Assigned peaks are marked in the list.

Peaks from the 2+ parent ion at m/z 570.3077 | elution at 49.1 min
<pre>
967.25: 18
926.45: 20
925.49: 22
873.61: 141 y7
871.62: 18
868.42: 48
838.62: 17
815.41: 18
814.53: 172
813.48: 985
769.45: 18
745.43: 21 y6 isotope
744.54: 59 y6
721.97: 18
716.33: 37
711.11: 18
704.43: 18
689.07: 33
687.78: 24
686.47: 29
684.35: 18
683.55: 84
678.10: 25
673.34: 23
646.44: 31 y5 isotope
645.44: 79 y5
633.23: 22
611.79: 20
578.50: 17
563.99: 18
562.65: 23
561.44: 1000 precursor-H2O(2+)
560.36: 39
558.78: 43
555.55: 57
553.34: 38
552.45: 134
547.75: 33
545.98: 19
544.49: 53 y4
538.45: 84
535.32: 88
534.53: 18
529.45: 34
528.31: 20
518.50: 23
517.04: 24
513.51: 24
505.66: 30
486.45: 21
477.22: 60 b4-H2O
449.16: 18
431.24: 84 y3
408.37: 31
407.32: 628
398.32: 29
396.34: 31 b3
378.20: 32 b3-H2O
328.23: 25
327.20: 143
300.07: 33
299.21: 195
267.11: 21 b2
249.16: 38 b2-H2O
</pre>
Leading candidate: EHEVTIFVR[+10.0083] - 99%
Modifications: a heavy SILAC label on R9; Precursor mass error: -0.2 ppm; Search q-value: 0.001; Taxon: Mus musculus; Measured neutral mass: 1138.601 Da

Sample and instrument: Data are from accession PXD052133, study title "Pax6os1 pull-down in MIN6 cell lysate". Taxonomy: Mus musculus. Conditions of this sample: strain: MIN6; material: cell lysate; treatment: RNA pull-down; bait: Pax6os1 (heavy) mixed with Slc16a1 3' UTR control (light). Protease: trypsin. Spectra were recorded on Orbitrap Fusion using CID fragmentation. The fragment scans are low resolution (about ±0.5 m/z).